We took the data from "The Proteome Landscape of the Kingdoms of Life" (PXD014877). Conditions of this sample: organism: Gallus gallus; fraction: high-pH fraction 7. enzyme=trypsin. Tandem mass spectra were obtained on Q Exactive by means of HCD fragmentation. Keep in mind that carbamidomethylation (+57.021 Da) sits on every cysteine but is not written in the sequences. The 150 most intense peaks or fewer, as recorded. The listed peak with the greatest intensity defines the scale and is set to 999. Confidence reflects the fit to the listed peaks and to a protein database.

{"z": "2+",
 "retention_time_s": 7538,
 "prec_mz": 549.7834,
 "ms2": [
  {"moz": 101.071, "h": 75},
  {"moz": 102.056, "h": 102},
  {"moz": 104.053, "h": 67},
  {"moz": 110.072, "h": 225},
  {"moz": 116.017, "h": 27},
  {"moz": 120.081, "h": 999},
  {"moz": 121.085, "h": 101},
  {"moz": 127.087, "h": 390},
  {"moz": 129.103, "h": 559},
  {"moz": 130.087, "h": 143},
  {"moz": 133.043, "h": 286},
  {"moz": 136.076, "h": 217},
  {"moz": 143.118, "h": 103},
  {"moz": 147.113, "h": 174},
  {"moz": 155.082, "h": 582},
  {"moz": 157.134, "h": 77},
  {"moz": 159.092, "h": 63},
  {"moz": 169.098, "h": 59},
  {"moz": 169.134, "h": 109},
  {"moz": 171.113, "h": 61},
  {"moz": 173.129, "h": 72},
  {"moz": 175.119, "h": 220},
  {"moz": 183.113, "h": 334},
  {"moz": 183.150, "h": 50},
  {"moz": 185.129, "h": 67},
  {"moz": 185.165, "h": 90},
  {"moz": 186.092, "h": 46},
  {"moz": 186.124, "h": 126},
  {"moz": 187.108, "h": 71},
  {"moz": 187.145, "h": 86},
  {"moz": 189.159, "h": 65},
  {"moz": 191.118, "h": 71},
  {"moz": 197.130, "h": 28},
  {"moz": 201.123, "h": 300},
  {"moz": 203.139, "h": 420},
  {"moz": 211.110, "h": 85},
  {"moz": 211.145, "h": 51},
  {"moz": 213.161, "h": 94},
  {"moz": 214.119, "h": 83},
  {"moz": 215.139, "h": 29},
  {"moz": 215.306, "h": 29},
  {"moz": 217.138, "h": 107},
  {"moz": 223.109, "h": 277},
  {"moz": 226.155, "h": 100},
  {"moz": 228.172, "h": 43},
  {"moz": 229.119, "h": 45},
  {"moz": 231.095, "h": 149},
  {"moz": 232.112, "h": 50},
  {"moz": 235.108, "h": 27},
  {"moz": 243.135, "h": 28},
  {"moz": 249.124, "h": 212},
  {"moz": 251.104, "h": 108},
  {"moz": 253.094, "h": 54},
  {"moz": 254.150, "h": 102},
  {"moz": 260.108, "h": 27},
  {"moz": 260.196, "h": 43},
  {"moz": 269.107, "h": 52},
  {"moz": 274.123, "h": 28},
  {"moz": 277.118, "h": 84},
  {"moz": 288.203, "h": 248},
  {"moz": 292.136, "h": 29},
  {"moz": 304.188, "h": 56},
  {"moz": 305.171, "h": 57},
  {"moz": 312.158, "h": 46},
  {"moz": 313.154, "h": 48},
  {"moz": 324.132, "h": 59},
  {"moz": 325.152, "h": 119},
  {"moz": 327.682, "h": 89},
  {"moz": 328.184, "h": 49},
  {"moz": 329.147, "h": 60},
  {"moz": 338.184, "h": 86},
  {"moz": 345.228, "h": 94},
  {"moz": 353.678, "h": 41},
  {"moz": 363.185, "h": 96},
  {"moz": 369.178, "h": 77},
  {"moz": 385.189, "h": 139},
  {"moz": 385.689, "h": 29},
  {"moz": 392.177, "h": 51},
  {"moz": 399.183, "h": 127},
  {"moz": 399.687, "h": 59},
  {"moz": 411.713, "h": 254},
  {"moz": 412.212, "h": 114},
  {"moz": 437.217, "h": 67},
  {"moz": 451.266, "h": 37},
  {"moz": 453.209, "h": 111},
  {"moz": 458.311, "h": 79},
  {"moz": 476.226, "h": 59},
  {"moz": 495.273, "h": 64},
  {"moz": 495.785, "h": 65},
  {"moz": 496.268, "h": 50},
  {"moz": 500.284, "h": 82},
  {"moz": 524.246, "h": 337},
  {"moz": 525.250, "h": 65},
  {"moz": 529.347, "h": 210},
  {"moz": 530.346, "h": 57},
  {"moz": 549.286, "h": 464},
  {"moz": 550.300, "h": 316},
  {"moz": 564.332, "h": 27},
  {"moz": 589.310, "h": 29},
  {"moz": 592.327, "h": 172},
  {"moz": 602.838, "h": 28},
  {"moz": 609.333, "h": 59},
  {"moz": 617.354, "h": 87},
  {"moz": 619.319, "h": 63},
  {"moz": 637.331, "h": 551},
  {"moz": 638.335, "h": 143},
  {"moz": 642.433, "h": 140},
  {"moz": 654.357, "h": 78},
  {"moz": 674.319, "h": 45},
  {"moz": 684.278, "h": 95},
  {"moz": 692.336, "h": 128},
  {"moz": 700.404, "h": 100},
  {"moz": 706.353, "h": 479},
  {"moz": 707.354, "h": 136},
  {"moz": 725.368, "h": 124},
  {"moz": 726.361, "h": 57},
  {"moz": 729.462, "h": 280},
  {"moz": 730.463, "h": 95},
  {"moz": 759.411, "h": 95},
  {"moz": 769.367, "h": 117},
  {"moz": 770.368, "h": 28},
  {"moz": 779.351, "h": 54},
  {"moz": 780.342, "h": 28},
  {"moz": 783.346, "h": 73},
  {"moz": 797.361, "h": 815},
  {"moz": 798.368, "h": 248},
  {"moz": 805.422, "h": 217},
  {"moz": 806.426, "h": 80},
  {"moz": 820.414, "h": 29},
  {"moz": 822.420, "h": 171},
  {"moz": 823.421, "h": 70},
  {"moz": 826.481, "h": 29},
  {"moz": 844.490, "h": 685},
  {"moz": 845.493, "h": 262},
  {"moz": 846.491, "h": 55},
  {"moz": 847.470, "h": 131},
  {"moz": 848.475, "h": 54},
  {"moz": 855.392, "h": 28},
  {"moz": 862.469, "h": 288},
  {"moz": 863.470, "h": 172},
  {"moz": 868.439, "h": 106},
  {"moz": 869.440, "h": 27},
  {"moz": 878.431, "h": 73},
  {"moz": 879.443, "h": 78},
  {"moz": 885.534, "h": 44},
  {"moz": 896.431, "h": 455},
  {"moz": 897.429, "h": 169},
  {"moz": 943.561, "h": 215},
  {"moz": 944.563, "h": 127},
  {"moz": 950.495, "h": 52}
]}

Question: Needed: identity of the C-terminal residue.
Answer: A, alanine.

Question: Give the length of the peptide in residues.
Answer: It contains 10 residues.

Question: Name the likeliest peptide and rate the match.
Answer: SLHDALCVLA
Confidence: very high, 99%

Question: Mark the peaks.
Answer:
110.072	imm(H)
133.043	imm(C(cam))
173.129	a2
183.113	b2-H2O
185.129	y2-H2O
201.123	b2
203.139	y2
324.132	internal HDA
338.184	b3
399.183	b7++
399.687	b7++ 13C
437.217	internal LHDA
453.209	b4
524.246	b5
525.250	b5 13C
609.333	a6
619.319	b6-H2O
637.331	b6
638.335	b6 13C
769.367	a7
770.368	a7 13C
779.351	b7-H2O
797.361	b7
798.368	b7 13C
868.439	a8
869.440	a8 13C
896.431	b8
897.429	b8 13C